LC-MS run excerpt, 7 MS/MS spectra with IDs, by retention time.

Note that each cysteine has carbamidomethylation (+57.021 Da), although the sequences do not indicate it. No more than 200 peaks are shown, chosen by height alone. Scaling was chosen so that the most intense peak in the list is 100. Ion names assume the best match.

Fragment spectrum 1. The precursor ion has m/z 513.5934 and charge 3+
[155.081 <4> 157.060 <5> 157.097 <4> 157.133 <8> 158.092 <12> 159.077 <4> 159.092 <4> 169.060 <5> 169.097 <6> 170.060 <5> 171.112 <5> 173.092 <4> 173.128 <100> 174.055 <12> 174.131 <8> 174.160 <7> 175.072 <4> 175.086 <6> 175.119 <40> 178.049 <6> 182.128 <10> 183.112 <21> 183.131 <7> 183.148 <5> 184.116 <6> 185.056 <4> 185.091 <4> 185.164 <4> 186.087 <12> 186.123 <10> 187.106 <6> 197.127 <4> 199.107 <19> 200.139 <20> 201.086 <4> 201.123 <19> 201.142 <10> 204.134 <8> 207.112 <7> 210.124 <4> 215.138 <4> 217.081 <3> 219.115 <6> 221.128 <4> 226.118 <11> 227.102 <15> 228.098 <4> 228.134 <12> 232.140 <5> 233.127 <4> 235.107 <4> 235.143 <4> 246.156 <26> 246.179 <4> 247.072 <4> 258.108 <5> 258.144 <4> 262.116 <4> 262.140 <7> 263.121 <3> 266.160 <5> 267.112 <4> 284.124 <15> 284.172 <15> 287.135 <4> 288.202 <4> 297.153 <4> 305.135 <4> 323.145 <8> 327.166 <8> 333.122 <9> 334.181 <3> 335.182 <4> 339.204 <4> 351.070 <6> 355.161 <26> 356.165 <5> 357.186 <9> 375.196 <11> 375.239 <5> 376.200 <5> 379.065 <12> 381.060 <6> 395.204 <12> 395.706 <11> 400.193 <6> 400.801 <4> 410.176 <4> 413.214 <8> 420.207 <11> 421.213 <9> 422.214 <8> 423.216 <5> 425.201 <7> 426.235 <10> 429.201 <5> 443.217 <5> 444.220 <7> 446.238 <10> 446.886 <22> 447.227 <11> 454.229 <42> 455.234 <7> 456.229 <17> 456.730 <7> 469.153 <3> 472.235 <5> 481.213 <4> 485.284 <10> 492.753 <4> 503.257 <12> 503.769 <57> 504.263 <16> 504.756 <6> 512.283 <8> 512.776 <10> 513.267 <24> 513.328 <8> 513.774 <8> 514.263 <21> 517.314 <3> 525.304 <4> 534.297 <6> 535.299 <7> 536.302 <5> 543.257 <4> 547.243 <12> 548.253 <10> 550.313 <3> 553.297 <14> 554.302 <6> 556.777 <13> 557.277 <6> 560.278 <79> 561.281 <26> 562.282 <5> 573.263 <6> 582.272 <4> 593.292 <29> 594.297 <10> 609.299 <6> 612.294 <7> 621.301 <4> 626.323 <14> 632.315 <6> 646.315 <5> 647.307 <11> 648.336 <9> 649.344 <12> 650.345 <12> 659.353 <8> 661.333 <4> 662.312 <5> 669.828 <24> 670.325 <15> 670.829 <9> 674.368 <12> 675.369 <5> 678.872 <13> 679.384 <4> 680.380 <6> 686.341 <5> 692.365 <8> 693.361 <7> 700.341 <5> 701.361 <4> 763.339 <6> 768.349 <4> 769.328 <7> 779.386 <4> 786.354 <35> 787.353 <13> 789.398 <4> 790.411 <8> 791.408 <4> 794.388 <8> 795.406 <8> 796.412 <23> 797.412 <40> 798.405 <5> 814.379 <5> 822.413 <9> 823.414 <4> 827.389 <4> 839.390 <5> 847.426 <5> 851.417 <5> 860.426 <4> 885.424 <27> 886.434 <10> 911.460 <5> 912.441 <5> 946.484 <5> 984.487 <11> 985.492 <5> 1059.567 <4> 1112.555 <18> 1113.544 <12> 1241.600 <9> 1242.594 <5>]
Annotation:
m/z 173.128: a2
m/z 454.229: internal PEGAV
m/z 786.354: y6
m/z 885.424: y7
m/z 355.161: internal PEGA
m/z 669.828: y12^2
m/z 446.886: y12^3
m/z 183.112: b2-H2O
m/z 201.123: b2
m/z 1112.555: y10
m/z 284.124: internal PEG
m/z 284.172: y2
m/z 670.325: y12^2 isotope
m/z 626.323: y5
m/z 553.297: internal PEGAVV
m/z 787.353: y6 isotope
m/z 556.777: y10^2
m/z 395.204: y3-H2O
m/z 228.134: internal GAV
m/z 984.487: y8
m/z 886.434: y7 isotope
m/z 670.829: y12^2 2nd isotope
m/z 1241.600: y11
m/z 174.131: a2 isotope
m/z 413.214: y3
m/z 455.234: internal PEGAV isotope
m/z 207.112: y3^2
m/z 769.328: y6-NH3
m/z 612.294: y11-H2O^2
m/z 184.116: b2-H2O isotope
m/z 609.299: y5-NH3
m/z 557.277: y10^2 isotope
m/z 554.302: internal PEGAVV isotope
m/z 443.217: y7^2
m/z 356.165: internal PEGA isotope
m/z 258.108: internal EGA
m/z 266.160: y2-H2O
m/z 1242.594: y11 isotope
m/z 985.492: y8 isotope
m/z 621.301: y11^2
m/z 492.753: y8^2
m/z 768.349: y6-H2O
Proposed peptide: SIPEGAVVCNVEHK
Confidence: very strong

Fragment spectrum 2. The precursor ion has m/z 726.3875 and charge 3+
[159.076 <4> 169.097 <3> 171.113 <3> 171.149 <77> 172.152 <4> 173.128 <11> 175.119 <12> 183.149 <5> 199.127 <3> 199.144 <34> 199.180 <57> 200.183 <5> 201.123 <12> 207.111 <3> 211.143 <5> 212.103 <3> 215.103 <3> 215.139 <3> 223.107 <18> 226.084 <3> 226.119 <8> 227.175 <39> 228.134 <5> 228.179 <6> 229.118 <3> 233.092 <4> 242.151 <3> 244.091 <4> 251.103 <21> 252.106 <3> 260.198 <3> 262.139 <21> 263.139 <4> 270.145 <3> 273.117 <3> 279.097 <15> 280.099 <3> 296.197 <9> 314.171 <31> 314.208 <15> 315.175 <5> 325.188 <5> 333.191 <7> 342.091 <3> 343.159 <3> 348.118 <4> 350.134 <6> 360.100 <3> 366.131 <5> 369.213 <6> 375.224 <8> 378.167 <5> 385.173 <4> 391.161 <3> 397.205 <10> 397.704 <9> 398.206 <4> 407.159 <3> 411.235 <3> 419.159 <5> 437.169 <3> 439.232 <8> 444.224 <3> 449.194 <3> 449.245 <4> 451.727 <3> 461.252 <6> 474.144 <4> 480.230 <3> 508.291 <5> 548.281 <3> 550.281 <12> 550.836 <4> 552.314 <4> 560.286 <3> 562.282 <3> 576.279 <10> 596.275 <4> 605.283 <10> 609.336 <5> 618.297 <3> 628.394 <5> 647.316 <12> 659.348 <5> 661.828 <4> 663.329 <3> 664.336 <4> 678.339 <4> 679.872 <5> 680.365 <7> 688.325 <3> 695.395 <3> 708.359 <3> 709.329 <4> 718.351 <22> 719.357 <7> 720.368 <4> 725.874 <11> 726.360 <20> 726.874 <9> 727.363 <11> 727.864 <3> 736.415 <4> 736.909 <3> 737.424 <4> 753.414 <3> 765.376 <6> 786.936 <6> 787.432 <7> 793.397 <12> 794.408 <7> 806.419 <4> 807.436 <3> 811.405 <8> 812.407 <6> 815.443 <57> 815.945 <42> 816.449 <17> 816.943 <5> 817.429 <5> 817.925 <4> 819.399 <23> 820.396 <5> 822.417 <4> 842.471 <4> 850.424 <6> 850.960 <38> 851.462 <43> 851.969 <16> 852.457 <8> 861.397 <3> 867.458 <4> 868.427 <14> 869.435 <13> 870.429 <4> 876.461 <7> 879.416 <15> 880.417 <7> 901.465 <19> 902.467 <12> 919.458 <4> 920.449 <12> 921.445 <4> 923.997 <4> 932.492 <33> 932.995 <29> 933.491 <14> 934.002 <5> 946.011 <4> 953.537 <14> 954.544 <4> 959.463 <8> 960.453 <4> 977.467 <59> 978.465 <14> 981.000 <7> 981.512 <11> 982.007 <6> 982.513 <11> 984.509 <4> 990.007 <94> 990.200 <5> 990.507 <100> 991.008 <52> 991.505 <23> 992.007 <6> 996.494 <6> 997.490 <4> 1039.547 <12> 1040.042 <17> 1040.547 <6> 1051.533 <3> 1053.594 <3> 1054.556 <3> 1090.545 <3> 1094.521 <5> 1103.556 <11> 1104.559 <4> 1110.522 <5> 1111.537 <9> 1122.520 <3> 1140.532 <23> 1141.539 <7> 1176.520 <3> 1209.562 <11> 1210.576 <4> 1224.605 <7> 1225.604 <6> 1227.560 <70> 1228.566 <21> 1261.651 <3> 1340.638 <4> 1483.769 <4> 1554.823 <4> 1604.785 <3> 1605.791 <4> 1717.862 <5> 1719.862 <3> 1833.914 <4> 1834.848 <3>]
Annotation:
m/z 990.507: y18^2 isotope
m/z 990.007: y18^2
m/z 171.149: a2
m/z 815.443: y15^2
m/z 991.008: y18^2 2nd isotope
m/z 851.462: y16^2 isotope
m/z 815.945: y15^2 isotope
m/z 850.960: y16^2
m/z 199.144: b2
m/z 932.492: y17^2
m/z 314.171: b3
m/z 932.995: y17^2 isotope
m/z 991.505: y18^2 3rd isotope
m/z 262.139: y2
m/z 901.465: y8-H2O
m/z 1040.042: y19^2 isotope
m/z 816.449: y15^2 2nd isotope
m/z 851.969: y16^2 2nd isotope
m/z 314.208: internal TLV
m/z 933.491: y17^2 2nd isotope
m/z 902.467: y8-H2O isotope
m/z 1039.547: y19^2
m/z 1103.556: y10
m/z 605.283: b6
m/z 296.197: internal TLV-H2O
m/z 375.224: y3
m/z 787.432: y14^2 isotope
m/z 981.000: y18-H2O^2
m/z 786.936: y14^2
m/z 1040.547: y19^2 2nd isotope
m/z 350.134: internal DYA
m/z 378.167: internal VDY
m/z 679.872: y12^2
m/z 315.175: b3 isotope
m/z 736.415: y13^2
m/z 172.152: a2 isotope
m/z 1104.559: y10 isotope
m/z 263.139: y2 isotope
m/z 407.159: internal DYAG
m/z 688.325: b7-H2O
m/z 451.727: y8-NH3^2
Proposed peptide: VVDYAGTLVRPSVTTNEIDK
Confidence: very strong

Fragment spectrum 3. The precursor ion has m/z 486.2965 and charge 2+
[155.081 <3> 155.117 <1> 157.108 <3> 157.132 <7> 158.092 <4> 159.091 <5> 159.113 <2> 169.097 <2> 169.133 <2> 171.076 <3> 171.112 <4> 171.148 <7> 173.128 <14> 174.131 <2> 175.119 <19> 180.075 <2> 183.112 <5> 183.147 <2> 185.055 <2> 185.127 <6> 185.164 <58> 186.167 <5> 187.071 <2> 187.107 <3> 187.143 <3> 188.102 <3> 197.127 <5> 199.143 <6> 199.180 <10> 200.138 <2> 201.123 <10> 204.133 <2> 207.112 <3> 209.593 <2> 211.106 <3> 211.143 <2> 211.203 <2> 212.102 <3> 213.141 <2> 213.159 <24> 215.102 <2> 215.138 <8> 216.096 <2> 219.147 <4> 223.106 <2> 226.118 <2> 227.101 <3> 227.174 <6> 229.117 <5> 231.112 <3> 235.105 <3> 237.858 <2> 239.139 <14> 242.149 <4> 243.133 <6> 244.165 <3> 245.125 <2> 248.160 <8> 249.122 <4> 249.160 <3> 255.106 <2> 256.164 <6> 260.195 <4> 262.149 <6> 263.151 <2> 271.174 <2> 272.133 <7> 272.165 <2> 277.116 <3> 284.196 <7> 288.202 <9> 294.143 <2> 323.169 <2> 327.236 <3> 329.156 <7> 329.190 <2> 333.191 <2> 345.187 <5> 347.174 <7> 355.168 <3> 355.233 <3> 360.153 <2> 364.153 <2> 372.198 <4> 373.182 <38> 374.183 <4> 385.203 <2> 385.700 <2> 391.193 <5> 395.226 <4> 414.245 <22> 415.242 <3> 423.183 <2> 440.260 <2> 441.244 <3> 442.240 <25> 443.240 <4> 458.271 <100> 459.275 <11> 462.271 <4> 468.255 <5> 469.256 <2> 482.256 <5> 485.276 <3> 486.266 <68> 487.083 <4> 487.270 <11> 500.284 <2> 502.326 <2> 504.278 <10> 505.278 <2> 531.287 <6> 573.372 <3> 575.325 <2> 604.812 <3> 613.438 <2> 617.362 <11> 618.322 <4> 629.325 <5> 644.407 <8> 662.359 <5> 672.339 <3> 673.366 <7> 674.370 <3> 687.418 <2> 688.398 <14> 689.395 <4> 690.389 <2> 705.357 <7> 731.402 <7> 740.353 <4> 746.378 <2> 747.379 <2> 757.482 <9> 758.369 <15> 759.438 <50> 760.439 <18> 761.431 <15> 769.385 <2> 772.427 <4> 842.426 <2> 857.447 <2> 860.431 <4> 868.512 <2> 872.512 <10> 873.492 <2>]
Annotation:
m/z 486.266: y4-H2O
m/z 185.164: a2
m/z 759.438: y7
m/z 373.182: y3-H2O
m/z 213.159: b2
m/z 175.119: y1
m/z 760.439: y7 isotope
m/z 688.398: y6
m/z 617.362: y5
m/z 487.270: y4-H2O isotope
m/z 872.512: y8
m/z 504.278: y4
m/z 284.196: b3
m/z 262.149: y2
m/z 256.164: internal LAA
m/z 186.167: a2 isotope
m/z 391.193: y3
m/z 158.092: y1-NH3
m/z 374.183: y3-H2O isotope
m/z 355.233: b4
m/z 327.236: a4
m/z 157.108: y1-H2O
m/z 505.278: y4 isotope
m/z 245.125: y2-NH3
m/z 263.151: y2 isotope
Proposed peptide: VLAALLESR
Confidence: very strong
Further peaks fit a co-eluting peptide: LVEFSFTK (2+, m/z 485.77): y2 248.160, y3 395.226, y4 482.256, y5 629.325, y6 758.369

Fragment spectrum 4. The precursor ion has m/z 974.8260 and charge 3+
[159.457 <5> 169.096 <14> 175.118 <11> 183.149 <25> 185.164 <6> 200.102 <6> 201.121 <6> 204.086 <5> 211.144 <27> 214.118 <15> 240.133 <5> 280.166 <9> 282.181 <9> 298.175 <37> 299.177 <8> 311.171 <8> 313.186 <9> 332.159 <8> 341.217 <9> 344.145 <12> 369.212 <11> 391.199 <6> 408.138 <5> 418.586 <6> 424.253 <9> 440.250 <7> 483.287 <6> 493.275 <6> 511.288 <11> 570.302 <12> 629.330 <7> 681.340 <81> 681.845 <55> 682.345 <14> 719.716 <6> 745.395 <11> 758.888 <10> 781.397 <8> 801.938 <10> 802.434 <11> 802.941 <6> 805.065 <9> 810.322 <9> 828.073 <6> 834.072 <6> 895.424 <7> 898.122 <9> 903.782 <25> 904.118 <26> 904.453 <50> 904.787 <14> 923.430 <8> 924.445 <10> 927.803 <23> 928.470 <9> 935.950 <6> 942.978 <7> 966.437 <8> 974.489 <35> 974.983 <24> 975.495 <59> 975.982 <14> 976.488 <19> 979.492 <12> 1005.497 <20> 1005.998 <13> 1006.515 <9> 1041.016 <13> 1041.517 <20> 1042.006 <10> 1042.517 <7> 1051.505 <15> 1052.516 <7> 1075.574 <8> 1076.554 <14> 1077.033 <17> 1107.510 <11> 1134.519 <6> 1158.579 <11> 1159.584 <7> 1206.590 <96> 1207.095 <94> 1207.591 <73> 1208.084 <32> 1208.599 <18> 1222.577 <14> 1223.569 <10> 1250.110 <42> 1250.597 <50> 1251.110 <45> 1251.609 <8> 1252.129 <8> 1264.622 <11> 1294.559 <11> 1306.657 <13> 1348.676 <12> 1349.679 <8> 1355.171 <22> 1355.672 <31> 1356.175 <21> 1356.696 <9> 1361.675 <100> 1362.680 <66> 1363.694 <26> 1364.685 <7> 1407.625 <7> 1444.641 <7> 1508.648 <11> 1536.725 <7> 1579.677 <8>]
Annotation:
m/z 1361.675: y14
m/z 1206.590: y23^2
m/z 1207.095: y23^2 isotope
m/z 681.340: y14^2
m/z 1207.591: y23^2 2nd isotope
m/z 1362.680: y14 isotope
m/z 681.845: y14^2 isotope
m/z 904.453: y26^3 2nd isotope
m/z 1250.110: y24^2
m/z 298.175: internal PLS
m/z 1208.084: y23^2 3rd isotope
m/z 1355.672: y26^2 isotope
m/z 211.144: internal PL
m/z 1363.694: y14 2nd isotope
m/z 904.118: y26^3 isotope
m/z 183.149: internal PL-CO
m/z 903.782: y26^3
m/z 1355.171: y26^2
m/z 1356.175: y26^2 2nd isotope
m/z 1041.517: y20^2 isotope
m/z 1005.497: y19^2
m/z 214.118: b3
m/z 1076.554: b11
m/z 682.345: y14^2 2nd isotope
m/z 904.787: y26^3 3rd isotope
m/z 169.096: internal AP
m/z 1005.998: y19^2 isotope
m/z 1306.657: y25^2
m/z 1041.016: y20^2
m/z 979.492: y10
m/z 1264.622: y13
m/z 175.118: y1
m/z 511.288: b6
m/z 802.434: y16^2 isotope
m/z 369.212: internal APLS
m/z 745.395: y15^2
m/z 801.938: y16^2
m/z 280.166: internal PLS-H2O
m/z 282.181: internal APL
m/z 424.253: b5
m/z 299.177: internal PLS isotope
m/z 311.171: b4
m/z 332.159: internal PYA
m/z 781.397: b15^2
m/z 629.330: internal PLSPYA
m/z 483.287: a6
m/z 201.121: internal LS
m/z 493.275: b6-H2O
m/z 802.941: y16^2 2nd isotope
m/z 240.133: internal AAP
m/z 408.138: internal YED
Proposed peptide: AAAPLSPYAAYEDLKPPTSPAPNPPSGSR
Confidence: strong

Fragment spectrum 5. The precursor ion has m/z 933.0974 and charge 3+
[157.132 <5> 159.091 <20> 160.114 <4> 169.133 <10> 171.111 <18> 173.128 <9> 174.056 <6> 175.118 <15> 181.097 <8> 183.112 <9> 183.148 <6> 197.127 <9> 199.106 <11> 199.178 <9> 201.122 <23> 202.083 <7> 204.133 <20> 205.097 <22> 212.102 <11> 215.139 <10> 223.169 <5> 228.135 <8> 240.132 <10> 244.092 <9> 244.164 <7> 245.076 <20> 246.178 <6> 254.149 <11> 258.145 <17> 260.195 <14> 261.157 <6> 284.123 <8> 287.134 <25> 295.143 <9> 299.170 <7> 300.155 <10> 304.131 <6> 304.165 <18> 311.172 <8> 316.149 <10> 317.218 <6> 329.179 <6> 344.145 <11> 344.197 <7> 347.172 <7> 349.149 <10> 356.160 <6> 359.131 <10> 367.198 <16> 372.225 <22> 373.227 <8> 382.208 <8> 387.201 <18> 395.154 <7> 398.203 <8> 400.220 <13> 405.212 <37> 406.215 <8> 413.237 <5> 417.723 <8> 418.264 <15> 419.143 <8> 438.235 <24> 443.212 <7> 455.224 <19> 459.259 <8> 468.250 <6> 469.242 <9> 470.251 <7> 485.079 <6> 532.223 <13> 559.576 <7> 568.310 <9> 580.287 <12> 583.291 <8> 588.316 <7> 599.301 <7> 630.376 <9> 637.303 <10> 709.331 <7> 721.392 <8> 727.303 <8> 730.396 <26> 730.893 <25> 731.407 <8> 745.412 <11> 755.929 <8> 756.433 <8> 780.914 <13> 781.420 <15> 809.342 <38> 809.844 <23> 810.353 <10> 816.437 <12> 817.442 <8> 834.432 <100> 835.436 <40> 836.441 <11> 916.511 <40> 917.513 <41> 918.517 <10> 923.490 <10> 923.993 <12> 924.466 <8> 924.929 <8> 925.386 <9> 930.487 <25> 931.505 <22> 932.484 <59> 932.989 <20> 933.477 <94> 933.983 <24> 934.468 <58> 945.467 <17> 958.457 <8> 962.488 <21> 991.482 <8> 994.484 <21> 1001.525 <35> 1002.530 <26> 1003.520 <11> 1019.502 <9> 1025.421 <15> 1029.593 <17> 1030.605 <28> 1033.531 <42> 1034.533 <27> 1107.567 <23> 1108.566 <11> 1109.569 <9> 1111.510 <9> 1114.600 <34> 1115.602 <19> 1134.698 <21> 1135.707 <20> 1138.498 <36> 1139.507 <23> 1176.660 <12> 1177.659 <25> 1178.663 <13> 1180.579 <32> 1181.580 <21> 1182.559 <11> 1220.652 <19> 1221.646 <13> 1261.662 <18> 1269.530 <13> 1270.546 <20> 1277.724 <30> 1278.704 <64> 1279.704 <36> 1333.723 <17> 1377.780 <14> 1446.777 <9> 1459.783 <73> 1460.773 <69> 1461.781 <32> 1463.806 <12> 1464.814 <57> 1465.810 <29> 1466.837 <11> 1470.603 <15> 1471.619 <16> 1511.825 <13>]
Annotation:
m/z 834.432: y8
m/z 1033.531: y10
m/z 835.436: y8 isotope
m/z 809.342: b14^2
m/z 1138.498: b10
m/z 1180.579: y11
m/z 1034.533: y10 isotope
m/z 438.235: y4
m/z 809.844: b14^2 isotope
m/z 1139.507: b10 isotope
m/z 1181.580: y11 isotope
m/z 962.488: y9
m/z 204.133: y2
m/z 245.076: b2
m/z 945.467: y9-NH3
m/z 1471.619: b13 isotope
m/z 367.198: y3
m/z 1470.603: b13
m/z 1025.421: b9
m/z 1269.530: b11
m/z 400.220: internal VVSN
m/z 816.437: y8-H2O
m/z 344.145: b3
m/z 836.441: y8 2nd isotope
m/z 810.353: b14^2 2nd isotope
m/z 316.149: a3
m/z 349.149: internal SNF
m/z 300.155: internal DAL
m/z 727.303: b13-NH3^2
m/z 417.723: y8^2
m/z 817.442: y8-H2O isotope
m/z 284.123: internal PDA
m/z 347.172: internal FAQ
m/z 443.212: b4
Proposed peptide: DEVVSNHDELMSNFFAQPDALAYGK
Confidence: very strong
Further peaks fit a co-eluting peptide: FGVTPTFLANADQLEIK (2+, m/z 932.50): b2 205.097, y2 260.195, b3 304.165, b4 405.212, y5 630.376, y8 930.487, y9 1001.525, y10 1114.600

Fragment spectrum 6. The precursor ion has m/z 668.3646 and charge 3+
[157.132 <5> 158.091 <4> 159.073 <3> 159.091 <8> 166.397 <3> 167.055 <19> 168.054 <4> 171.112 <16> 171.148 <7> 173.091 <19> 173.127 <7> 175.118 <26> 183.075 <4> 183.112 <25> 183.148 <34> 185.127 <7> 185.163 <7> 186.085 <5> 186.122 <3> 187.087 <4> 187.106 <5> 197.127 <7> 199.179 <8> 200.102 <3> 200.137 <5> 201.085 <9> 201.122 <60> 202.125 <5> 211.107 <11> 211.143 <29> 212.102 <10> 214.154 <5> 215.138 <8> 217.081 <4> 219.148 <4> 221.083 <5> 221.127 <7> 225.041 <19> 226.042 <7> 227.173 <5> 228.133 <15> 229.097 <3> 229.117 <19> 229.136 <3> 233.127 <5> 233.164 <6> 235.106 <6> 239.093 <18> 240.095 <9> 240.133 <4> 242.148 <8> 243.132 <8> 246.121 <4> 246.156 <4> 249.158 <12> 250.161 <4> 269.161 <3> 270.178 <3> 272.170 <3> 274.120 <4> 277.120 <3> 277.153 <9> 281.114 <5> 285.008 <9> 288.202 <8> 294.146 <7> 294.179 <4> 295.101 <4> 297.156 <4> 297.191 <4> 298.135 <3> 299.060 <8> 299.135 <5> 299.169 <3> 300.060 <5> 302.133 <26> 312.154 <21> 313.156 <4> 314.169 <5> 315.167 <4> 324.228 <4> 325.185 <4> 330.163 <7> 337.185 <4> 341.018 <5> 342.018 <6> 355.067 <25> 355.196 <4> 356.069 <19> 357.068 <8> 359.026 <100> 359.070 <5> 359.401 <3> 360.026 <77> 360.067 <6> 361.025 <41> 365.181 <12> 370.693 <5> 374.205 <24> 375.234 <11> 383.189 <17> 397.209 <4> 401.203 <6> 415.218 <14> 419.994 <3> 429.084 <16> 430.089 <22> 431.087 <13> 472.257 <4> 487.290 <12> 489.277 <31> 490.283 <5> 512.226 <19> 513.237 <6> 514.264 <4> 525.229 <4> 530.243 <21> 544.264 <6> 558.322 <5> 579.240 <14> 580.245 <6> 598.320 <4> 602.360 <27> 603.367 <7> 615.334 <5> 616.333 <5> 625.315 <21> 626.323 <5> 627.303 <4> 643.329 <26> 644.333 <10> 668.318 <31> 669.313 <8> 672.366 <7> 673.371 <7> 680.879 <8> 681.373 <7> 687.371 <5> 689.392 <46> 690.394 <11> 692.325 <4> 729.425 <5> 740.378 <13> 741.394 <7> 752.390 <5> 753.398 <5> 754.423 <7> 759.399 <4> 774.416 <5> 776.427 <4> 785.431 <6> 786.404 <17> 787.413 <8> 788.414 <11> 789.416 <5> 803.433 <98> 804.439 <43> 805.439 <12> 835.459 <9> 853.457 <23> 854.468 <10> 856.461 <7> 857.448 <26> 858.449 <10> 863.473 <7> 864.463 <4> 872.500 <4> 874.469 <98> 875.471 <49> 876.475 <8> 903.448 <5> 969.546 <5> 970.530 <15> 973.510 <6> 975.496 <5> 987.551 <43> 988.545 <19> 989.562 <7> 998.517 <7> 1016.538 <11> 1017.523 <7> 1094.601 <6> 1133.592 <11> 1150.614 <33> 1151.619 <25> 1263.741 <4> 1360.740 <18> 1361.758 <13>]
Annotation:
m/z 803.433: y7
m/z 874.469: y8
m/z 201.122: a2
m/z 875.471: y8 isotope
m/z 689.392: y6
m/z 804.439: y7 isotope
m/z 987.551: y9
m/z 183.148: internal LP-CO
m/z 1150.614: y10
m/z 489.277: y4
m/z 211.143: internal LP
m/z 602.360: y5
m/z 643.329: b6
m/z 302.133: internal TAE
m/z 857.448: y8-NH3
m/z 175.118: y1
m/z 1151.619: y10 isotope
m/z 374.205: internal PIY
m/z 853.457: b8
m/z 530.243: b5
m/z 625.315: b6-H2O
m/z 312.154: b3-H2O
m/z 512.226: b5-H2O
m/z 173.091: internal TA
m/z 229.117: b2
m/z 1360.740: y12
m/z 786.404: y7-NH3
m/z 383.189: b4-H2O
m/z 228.133: internal LN
m/z 970.530: y9-NH3
m/z 415.218: internal TAEL
m/z 740.378: b7
m/z 487.290: internal LPIY
m/z 249.158: internal IY-CO
m/z 805.439: y7 2nd isotope
m/z 211.107: b2-H2O
m/z 375.234: y3
m/z 690.394: y6 isotope
m/z 1133.592: y10-NH3
m/z 854.468: b8 isotope
m/z 858.449: y8-NH3 isotope
m/z 644.333: b6 isotope
m/z 835.459: b8-H2O
m/z 201.085: internal AE
m/z 277.153: internal IY
m/z 787.413: y7-NH3 isotope
m/z 243.132: internal EL
m/z 288.202: y2
m/z 215.138: internal EL-CO
m/z 876.475: y8 2nd isotope
m/z 680.879: y12^2
m/z 603.367: y5 isotope
m/z 185.127: internal LA
m/z 998.517: b9-H2O
m/z 330.163: b3
m/z 672.366: y6-NH3
m/z 856.461: y8-H2O
m/z 401.203: b4
m/z 785.431: y7-H2O
m/z 490.283: y4 isotope
m/z 626.323: b6-H2O isotope
m/z 202.125: a2 isotope
m/z 314.169: internal AEL
m/z 615.334: a6
m/z 157.132: internal LA-CO
m/z 969.546: y9-H2O
m/z 558.322: internal PIYLA
m/z 186.085: internal AN
m/z 200.137: internal LN-CO
m/z 313.156: b3-H2O isotope
m/z 183.075: internal AE-H2O
m/z 324.228: internal LPI
m/z 315.167: internal NSL
m/z 250.161: internal IY-CO isotope
m/z 158.091: y1-NH3
m/z 297.156: internal NSL-H2O
m/z 299.169: internal LAN
m/z 229.136: internal LN isotope
Proposed peptide: EVTAELPIYLANSLNSLR
Confidence: very strong

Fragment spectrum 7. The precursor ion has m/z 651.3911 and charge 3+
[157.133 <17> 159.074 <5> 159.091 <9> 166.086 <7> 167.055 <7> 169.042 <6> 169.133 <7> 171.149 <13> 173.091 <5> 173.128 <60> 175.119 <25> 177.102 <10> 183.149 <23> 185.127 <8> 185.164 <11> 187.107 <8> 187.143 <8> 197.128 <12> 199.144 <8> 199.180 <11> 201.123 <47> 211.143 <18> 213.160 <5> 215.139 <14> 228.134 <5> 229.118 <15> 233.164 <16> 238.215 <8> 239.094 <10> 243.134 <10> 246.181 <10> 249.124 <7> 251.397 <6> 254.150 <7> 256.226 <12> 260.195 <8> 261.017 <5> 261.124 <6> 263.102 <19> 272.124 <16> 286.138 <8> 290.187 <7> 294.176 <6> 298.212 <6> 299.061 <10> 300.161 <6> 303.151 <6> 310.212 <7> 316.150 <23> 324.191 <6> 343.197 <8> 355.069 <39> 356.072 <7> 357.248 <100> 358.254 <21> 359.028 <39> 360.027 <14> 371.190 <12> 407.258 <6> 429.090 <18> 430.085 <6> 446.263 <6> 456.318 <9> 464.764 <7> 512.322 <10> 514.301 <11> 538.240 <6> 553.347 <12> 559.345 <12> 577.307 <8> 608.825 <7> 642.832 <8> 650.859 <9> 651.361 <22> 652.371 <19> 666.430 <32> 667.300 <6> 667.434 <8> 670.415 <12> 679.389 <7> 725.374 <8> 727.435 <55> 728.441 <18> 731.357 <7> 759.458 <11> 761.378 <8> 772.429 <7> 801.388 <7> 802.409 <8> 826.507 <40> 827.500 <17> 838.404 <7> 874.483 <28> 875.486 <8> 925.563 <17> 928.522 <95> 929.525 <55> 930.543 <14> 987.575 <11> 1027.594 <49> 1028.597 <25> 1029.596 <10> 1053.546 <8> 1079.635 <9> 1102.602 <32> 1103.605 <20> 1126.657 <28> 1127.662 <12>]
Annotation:
m/z 357.248: y3
m/z 928.522: b8
m/z 929.525: b8 isotope
m/z 727.435: y7
m/z 1027.594: b9
m/z 826.507: y8
m/z 666.430: b6
m/z 1126.657: b10
m/z 175.119: b3-H2O^2
m/z 1028.597: b9 isotope
m/z 358.254: y3 isotope
m/z 728.441: y7 isotope
m/z 925.563: y9
m/z 272.124: internal VGD
m/z 1127.662: b10 isotope
m/z 371.190: internal VVGD
m/z 670.415: y6
m/z 553.347: b5
m/z 514.301: b9^2
m/z 1029.596: b9 2nd isotope
m/z 456.318: y4
m/z 667.434: b6 isotope
m/z 260.195: y2
m/z 310.212: internal IPV
m/z 464.764: b8^2
m/z 407.258: b7^2
m/z 298.212: internal VVV
Proposed peptide: RIPVSIFDVVVGDVVPLK
Confidence: very strong

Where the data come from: Organism(s): Nicotiana benthamiana. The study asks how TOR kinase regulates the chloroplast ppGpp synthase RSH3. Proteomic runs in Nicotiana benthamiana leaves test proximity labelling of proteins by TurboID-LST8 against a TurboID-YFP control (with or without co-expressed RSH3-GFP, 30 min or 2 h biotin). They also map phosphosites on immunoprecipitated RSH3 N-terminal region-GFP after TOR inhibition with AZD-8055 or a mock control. Recorded for this sample: material: leaf; treatment: biotin labelling; time: 30 min; extract: streptavidin enrichment of biotinylated proteins. Cleaved with trypsin. Instrument and fragmentation method: Q Exactive, HCD.